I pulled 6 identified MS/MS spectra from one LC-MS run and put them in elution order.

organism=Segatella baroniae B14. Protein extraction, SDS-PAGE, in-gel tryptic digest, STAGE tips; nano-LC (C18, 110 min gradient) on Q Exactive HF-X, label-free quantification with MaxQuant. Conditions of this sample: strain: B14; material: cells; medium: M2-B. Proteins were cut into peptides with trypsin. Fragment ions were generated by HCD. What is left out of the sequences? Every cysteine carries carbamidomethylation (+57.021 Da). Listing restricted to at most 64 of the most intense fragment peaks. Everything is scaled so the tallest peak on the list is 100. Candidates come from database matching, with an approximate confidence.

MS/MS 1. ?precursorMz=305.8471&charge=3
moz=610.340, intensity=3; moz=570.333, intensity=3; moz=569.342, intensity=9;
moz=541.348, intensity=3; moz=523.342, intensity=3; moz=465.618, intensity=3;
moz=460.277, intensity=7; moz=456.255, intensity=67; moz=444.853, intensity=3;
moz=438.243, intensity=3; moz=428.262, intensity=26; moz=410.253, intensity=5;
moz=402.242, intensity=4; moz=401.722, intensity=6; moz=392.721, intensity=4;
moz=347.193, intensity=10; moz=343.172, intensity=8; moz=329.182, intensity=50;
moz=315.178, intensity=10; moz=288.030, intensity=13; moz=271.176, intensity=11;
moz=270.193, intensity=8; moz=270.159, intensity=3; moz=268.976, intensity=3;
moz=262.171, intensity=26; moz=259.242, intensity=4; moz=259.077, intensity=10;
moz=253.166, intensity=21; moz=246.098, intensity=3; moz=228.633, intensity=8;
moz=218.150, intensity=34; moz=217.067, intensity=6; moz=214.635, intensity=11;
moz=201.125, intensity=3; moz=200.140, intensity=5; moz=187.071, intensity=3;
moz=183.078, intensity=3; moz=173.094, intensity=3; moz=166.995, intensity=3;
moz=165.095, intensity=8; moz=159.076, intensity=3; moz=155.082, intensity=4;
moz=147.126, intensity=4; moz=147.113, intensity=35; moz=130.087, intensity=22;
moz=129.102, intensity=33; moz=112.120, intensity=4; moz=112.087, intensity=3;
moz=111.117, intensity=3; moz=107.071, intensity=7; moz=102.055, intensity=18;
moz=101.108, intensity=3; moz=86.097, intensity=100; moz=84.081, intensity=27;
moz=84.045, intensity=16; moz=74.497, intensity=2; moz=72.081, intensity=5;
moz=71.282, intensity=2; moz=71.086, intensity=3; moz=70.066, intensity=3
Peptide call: LRGELEAK, confident, 99%
Molecular formula: C39H70N12O13; Intensity explained: 76%; Bonds covered: 6 of 7; Protein: Putative immunoreactive 42kD antigen PG33 (PBR_2058, D8DWM4); Stretches of unproven order: G3-E4
Identified fragments:
147.113 y(1)
218.150 y(2)
347.193 y(3)
460.277 y(4)
401.722 y(7) 2+
270.193 b(2)
456.255 b(4)
228.633 b(4) 2+
569.342 b(5)
129.102 y(1)-H2O
130.087 y(1)-NH3
200.140 y(2)-H2O
201.125 y(2)-NH3
329.182 y(3)-H2O
165.095 y(3)-H2O 2+
392.721 y(7)-H2O 2+
253.166 b(2)-NH3
438.243 b(4)-H2O
428.262 a(4)
541.348 a(5)
159.076 int(GE-CO)
187.071 int(GE)
343.172 int(RGE)
84.045 Imm-E-H2O
84.081 Imm-K-NH3
86.097 Imm-L/I
101.108 Imm-K
102.055 Imm-E
112.087 Imm-R-NH3

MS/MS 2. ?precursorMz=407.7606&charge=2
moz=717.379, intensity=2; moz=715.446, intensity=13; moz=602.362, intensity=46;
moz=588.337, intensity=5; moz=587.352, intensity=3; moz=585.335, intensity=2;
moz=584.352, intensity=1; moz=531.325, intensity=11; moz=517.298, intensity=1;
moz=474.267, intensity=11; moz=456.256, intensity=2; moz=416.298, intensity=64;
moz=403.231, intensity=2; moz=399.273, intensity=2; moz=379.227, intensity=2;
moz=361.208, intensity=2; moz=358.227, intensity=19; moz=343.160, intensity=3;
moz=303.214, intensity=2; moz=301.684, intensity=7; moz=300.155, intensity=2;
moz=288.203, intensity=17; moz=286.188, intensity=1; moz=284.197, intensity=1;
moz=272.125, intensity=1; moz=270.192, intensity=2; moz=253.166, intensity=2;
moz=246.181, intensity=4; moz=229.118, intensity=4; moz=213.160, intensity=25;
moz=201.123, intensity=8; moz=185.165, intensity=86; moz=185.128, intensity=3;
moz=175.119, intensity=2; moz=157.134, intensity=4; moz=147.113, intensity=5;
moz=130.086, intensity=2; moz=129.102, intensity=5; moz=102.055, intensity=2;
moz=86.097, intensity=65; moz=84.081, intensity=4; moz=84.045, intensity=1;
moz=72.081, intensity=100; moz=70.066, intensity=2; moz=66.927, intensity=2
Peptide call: VLADIRK, confident, 99%
Molecular formula: C36H67N11O10; Intensity explained: 86%; Bonds covered: 6 of 6; Protein: S-adenosylmethionine synthase (metK, D8DT36); Stretches of unproven order: none
Identified fragments:
147.113 y(1)
303.214 y(2)
416.298 y(3)
531.325 y(4)
602.362 y(5)
301.684 y(5) 2+
715.446 y(6)
358.227 y(6) 2+
213.160 b(2)
284.197 b(3)
129.102 y(1)-H2O
130.086 y(1)-NH3
286.188 y(2)-NH3
399.273 y(3)-NH3
584.352 y(5)-H2O
585.335 y(5)-NH3
185.165 a(2)
157.134 int(LA-CO)
185.128 int(LA)
270.192 int(IR)
456.256 int(ADIR)
72.081 Imm-V
84.081 Imm-K-NH3
86.097 Imm-L/I
Likely also present: VEAGVDVK, charge 2, m/z 408.73; its peaks: b(2) 229.118, y(2) 246.181, b(3) 300.155, y(3) 361.208, y(5) 517.298, y(6) 588.337, y(7) 717.379

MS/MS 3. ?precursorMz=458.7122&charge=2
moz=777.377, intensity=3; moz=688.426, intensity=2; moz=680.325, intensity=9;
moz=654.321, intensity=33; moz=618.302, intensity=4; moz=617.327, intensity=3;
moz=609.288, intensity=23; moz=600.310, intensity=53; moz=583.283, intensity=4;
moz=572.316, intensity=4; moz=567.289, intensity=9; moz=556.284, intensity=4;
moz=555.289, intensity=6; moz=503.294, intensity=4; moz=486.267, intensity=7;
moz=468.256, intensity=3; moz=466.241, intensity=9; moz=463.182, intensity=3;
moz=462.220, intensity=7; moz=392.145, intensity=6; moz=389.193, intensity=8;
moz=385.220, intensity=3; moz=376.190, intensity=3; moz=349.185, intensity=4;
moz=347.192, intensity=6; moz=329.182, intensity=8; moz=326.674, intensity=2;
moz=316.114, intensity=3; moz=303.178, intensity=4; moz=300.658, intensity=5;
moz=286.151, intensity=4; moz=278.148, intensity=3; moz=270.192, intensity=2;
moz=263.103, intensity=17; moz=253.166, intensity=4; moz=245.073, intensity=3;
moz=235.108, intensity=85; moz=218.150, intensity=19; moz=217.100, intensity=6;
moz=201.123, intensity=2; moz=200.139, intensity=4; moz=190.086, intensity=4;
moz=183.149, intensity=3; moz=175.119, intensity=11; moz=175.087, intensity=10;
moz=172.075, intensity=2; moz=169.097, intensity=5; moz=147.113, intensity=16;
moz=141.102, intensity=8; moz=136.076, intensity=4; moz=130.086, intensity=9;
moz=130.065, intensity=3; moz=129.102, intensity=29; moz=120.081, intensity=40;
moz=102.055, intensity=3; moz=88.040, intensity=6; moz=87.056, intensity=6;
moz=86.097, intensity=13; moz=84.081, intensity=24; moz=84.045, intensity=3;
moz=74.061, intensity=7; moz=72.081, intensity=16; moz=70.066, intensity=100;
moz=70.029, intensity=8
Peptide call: DFSTYQR, confident, 99%
Molecular formula: C40H57N11O14; Intensity explained: 32%; Bonds covered: 5 of 6; Protein: Carboxyl-protease (ctp, D8DXM1); Stretches of unproven order: D1-F2
Identified fragments:
175.119 y(1)
303.178 y(2)
466.241 y(3)
567.289 y(4)
654.321 y(5)
263.103 b(2)
286.151 y(2)-NH3
88.040 a(1)
235.108 a(2)
74.061 Imm-T
84.045 Imm-Q-NH3
120.081 Imm-F
136.076 Imm-Y
Likely also present: LRDTNPAFDEAK, charge 3, m/z 459.56; its peaks: y(1) 147.113, y(2) 218.150, b(2) 270.192, y(3) 347.192, b(3) 385.220, y(4) 462.220, b(4) 486.267, b(5) 600.310, y(5) 609.288, y(6) 680.325, y(7) 777.377

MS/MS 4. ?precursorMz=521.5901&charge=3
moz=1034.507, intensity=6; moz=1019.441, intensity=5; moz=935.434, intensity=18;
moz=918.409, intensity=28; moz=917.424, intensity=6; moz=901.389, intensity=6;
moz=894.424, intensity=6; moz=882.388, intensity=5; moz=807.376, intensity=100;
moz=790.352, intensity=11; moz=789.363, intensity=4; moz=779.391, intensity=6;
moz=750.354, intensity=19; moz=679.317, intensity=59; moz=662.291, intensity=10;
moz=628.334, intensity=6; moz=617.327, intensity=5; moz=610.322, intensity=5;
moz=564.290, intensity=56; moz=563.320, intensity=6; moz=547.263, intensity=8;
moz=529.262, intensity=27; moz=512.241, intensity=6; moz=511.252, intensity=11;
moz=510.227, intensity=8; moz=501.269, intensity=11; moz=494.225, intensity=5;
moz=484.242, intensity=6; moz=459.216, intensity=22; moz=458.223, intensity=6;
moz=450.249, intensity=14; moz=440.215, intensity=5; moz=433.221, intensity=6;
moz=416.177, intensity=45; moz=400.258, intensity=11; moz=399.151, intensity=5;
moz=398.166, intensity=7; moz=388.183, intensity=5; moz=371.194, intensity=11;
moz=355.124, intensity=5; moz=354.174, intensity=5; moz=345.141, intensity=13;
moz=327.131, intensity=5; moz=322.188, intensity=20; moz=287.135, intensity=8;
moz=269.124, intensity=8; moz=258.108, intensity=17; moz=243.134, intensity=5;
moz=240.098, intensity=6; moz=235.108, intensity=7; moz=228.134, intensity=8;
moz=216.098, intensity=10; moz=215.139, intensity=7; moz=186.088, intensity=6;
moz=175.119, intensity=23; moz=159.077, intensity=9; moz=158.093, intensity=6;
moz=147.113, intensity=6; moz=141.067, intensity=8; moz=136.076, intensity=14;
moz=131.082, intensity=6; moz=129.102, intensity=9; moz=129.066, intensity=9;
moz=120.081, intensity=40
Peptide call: ASQEIVQGADNQFR, confident, 99%
Molecular formula: C65H103N21O24; Intensity explained: 86%; Bonds covered: 12 of 13; Protein: Uncharacterized protein (PBR_1494, D8DTR0); Stretches of unproven order: A1-S2
Identified fragments:
175.119 y(1)
322.188 y(2)
450.249 y(3)
564.290 y(4)
679.317 y(5)
750.354 y(6)
807.376 y(7)
935.434 y(8)
1034.507 y(9)
159.077 b(2)
287.135 b(3)
416.177 b(4)
529.262 b(5)
628.334 b(6)
158.093 y(1)-NH3
433.221 y(3)-NH3
547.263 y(4)-NH3
662.291 y(5)-NH3
789.363 y(7)-H2O
790.352 y(7)-NH3
917.424 y(8)-H2O
918.409 y(8)-NH3
459.216 y(8)-H2O 2+
141.067 b(2)-H2O
269.124 b(3)-H2O
398.166 b(4)-H2O
399.151 b(4)-NH3
511.252 b(5)-H2O
512.241 b(5)-NH3
610.322 b(6)-H2O
131.082 a(2)
388.183 a(4)
501.269 a(5)
129.066 int(GA)
186.088 int(QG)
215.139 int(EI-CO)
216.098 int(SQ)
228.134 int(VQ)
240.098 int(QE-H2O)
243.134 int(EI)
258.108 int(QE)
327.131 int(SQE-H2O)
345.141 int(SQE)
371.194 int(QEI)
458.223 int(SQEI)
120.081 Imm-F

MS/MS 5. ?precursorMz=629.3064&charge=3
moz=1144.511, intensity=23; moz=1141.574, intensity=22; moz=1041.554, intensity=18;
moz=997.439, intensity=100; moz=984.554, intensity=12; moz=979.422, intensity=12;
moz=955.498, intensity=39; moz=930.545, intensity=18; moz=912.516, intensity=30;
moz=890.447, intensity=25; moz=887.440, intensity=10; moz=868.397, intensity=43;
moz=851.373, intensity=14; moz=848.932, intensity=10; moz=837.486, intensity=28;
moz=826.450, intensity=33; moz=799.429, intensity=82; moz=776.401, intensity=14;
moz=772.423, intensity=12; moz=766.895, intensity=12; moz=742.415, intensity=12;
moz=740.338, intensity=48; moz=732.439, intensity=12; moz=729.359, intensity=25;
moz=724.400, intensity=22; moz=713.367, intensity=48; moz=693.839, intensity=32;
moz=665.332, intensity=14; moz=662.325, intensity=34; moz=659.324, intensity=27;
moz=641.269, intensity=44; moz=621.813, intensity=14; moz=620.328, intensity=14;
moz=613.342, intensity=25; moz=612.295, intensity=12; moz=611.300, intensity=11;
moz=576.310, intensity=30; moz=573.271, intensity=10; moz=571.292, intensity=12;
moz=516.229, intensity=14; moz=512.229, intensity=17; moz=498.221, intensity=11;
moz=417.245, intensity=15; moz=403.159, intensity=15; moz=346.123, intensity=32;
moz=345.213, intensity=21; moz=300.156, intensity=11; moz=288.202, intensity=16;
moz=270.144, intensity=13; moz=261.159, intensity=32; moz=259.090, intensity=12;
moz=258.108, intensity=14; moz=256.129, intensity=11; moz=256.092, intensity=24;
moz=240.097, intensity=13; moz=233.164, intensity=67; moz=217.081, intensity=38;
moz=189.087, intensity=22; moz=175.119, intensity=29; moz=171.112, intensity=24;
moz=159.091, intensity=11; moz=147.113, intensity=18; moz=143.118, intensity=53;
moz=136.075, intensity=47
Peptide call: GLEEAGSTWELHNLSSR, confident, 99%
Molecular formula: C80H124N24O29; Intensity explained: 27%; Bonds covered: 12 of 16; Protein: Flavodoxin-like fold domain-containing protein (PBR_1703, D8DV87); Stretches of unproven order: G1-L2, N13-S16
Identified fragments:
175.119 y(1)
576.310 y(5)
713.367 y(6)
826.450 y(7)
955.498 y(8)
1141.574 y(9)
571.292 y(9) 2+
621.813 y(10) 2+
665.332 y(11) 2+
693.839 y(12) 2+
729.359 y(13) 2+
171.112 b(2)
300.156 b(3)
143.118 a(2)
240.097 int(EAG-H2O)
258.108 int(EAG)
159.091 Imm-W

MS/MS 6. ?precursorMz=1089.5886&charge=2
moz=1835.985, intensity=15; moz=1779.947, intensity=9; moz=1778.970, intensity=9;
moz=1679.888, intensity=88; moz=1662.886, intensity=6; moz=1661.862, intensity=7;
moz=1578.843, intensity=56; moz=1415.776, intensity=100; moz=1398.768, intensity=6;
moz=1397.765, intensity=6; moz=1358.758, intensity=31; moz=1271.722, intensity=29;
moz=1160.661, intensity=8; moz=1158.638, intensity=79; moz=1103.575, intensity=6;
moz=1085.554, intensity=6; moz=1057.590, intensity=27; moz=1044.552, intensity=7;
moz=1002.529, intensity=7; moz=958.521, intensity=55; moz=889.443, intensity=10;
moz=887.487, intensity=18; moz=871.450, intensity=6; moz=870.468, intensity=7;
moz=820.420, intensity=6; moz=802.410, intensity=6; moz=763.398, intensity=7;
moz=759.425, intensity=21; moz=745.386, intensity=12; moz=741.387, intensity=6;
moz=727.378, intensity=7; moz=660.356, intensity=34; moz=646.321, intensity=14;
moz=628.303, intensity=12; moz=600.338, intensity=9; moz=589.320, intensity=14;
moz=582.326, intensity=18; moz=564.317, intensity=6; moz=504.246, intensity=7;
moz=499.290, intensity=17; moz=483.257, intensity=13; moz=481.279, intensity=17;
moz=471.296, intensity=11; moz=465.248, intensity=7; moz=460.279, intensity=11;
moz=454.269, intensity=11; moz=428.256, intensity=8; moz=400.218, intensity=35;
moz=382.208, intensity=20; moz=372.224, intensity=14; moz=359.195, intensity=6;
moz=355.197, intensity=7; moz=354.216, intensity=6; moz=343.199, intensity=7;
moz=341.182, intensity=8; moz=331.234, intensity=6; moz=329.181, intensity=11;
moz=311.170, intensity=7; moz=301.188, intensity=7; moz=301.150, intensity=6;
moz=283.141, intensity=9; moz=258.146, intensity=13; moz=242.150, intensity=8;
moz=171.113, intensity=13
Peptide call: VAATGVTYGSITVAQVAEELAK, confident, 99%
Molecular formula: C96H160N24O33; Intensity explained: 83%; Bonds covered: 18 of 21; Protein: Large ribosomal subunit protein bL9 (rplI, D8DYP3); Stretches of unproven order: V1-A2, L20-K22
Identified fragments:
331.234 y(3)
460.279 y(4)
589.320 y(5)
660.356 y(6)
759.425 y(7)
887.487 y(8)
958.521 y(9)
1057.590 y(10)
1158.638 y(11)
1271.722 y(12)
1358.758 y(13)
1415.776 y(14)
1578.843 y(15)
1679.888 y(16)
1778.970 y(17)
1835.985 y(18)
171.113 b(2)
242.150 b(3)
343.199 b(4)
400.218 b(5)
499.290 b(6)
600.338 b(7)
763.398 b(8)
820.420 b(9)
1397.765 y(14)-H2O
1661.862 y(16)-H2O
382.208 b(5)-H2O
481.279 b(6)-H2O
582.326 b(7)-H2O
745.386 b(8)-H2O
802.410 b(9)-H2O
889.443 b(10)-H2O
1002.529 b(11)-H2O
1103.575 b(12)-H2O
372.224 a(5)
471.296 a(6)
258.146 int(TGV)
301.150 int(AATG)
329.181 int(ATGV)
359.195 int(TGVT)
1398.768 y(14)-H2O isotope